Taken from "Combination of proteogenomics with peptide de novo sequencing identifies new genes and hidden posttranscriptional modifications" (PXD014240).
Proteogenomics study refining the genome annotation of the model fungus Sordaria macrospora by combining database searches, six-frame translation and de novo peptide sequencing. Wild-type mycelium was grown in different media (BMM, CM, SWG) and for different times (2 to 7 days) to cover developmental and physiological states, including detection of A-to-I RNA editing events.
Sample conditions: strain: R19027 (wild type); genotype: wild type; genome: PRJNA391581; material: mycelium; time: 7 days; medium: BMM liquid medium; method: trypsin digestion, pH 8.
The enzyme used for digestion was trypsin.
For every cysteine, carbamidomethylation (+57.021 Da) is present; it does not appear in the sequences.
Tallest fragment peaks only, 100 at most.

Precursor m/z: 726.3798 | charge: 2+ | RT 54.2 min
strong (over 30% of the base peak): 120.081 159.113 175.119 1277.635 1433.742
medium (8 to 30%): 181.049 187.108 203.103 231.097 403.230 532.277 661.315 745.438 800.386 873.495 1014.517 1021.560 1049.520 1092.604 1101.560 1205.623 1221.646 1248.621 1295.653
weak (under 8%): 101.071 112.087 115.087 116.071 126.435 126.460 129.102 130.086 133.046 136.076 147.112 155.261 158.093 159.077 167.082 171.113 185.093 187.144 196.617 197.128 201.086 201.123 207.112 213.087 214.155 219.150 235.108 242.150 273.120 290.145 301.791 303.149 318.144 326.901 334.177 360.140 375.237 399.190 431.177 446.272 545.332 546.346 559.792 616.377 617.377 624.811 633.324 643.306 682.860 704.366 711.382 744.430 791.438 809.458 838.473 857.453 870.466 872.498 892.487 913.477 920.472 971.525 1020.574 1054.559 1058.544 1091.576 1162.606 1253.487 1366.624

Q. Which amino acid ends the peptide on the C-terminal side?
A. The residue is arginine (R).

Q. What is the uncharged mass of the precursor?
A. 1450.745 Da, i.e. (m/z − 1.00728) × 2.

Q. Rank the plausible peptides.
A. SVFSTLREELDR
Reliability: almost certain, 99%
Close rivals: none

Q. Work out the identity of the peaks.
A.
112.087 immonium R-NH3
120.081 immonium F
158.093 y1-NH3
159.113 a2
175.119 y1
187.108 b2
207.112 internal-FS-CO
235.108 internal-FS
273.120 y2-NH3
290.145 y2
334.177 b3
403.230 y3
532.277 y4
559.792 y9^2
624.811 y10-NH3^2
633.324 y10^2
643.306 y5-H2O
661.315 y5
682.860 y11^2
791.438 b7
800.386 y6-NH3
892.487 a8
913.477 y7-NH3
920.472 b8
1014.517 y8-NH3
1049.520 b9
1101.560 y9-NH3
1162.606 b10
1248.621 y10-NH3
1277.635 b11

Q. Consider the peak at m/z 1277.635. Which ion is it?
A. The ion b11 accounts for m/z 1277.635: the first 11 residues (SVFSTLREELD), charge 1+.

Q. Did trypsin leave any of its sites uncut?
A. The missed-cleavage count is 1, with no cut after R7.

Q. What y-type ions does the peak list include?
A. y1, y2, y3, y4, y5, y9, y10 and y11.